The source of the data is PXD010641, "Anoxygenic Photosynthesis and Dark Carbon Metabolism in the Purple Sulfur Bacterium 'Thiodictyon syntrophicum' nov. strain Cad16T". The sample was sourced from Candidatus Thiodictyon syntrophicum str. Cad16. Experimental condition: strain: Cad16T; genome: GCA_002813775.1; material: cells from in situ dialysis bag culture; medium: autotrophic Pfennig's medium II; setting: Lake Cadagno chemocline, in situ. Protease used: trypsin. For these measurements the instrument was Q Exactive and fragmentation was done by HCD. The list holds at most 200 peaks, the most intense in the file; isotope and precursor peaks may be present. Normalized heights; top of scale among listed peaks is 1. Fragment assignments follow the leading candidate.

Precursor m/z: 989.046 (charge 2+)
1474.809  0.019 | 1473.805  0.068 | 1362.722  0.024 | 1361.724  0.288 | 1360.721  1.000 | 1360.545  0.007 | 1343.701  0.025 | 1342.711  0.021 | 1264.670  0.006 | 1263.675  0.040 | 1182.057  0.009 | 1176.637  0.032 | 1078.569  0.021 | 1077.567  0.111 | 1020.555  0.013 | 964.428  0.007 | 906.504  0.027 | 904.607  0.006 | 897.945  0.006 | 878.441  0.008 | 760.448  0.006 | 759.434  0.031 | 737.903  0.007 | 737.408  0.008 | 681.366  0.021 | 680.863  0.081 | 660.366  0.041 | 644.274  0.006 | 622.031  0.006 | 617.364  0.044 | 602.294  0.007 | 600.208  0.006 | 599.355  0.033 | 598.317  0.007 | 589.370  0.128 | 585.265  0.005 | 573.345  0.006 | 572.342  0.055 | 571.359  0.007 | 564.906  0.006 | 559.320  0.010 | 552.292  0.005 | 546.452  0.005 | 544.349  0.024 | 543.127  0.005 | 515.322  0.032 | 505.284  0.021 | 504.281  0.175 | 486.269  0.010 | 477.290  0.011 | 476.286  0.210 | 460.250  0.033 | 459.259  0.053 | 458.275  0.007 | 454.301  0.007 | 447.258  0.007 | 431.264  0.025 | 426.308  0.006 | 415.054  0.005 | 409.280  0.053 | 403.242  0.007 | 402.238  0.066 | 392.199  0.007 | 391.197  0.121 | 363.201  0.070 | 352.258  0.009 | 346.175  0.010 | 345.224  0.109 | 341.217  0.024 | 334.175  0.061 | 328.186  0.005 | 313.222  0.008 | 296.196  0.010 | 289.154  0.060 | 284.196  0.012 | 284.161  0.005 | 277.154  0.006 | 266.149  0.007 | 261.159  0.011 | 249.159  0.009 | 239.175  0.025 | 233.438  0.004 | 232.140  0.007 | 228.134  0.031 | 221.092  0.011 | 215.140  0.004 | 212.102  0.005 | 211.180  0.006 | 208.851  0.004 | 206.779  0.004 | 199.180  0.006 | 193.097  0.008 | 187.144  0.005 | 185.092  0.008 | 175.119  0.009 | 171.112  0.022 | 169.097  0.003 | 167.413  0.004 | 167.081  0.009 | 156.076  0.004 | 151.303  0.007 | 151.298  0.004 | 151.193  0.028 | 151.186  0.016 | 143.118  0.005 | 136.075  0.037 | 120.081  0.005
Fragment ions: 175.119 [y1] | 232.140 [y2] | 345.224 [y3] | 460.250 [y4] | 559.320 [y5] | 660.366 [y6] | 759.434 [y7] | 906.504 [y8] | 1020.555 [y9] | 1077.567 [y10] | 1176.637 [y11] | 1263.675 [y12] | 1360.721 [y13] | 680.863 [y13^2] | 1473.805 [y14] | 737.408 [y14^2] | 171.112 [b2] | 284.196 [b3] | 341.217 [b4] | 504.281 [b5] | 617.364 [b6] | 1342.711 [y13-18] | 1343.701 [y13-17] | 486.269 [b5-18] | 599.355 [b6-18] | 143.118 [a2] | 313.222 [a4] | 476.286 [a5] | 589.370 [a6] | 167.081 [internal-PS-18] | 185.092 [internal-PS] | 193.097 [internal-GY-28] | 221.092 [internal-GY] | 228.134 [internal-GLG] | 249.159 [internal-YI-28] | 266.149 [internal-PSV-18] | 277.154 [internal-YI] | 284.161 [internal-PSV] | 328.186 [internal-VDL] | 334.175 [internal-LGY] | 391.197 [internal-GLGY] | 447.258 [internal-LGYI] | 602.294 [internal-PSVGNF] | 120.081 [Imm-F] | 136.075 [Imm-Y] | 392.199 [internal-GLGY 13C] | 477.290 [a5 13C] | 505.284 [b5 13C] | 681.366 [y13^2 13C] | 1078.569 [y10 13C] | 1264.670 [y12 13C] | 1361.724 [y13 13C] | 1362.722 [y13 13C2] | 1474.809 [y14 13C]
Likeliest peptide: LGLGYIPSVGNFVTVDLGR, 99%
Modified residues: none; Elemental formula: C91H145N23O26; Monoisotopic mass: 1976.0731 Da; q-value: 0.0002; Species: Candidatus Thiodictyon; Order taken from the database: L1-G2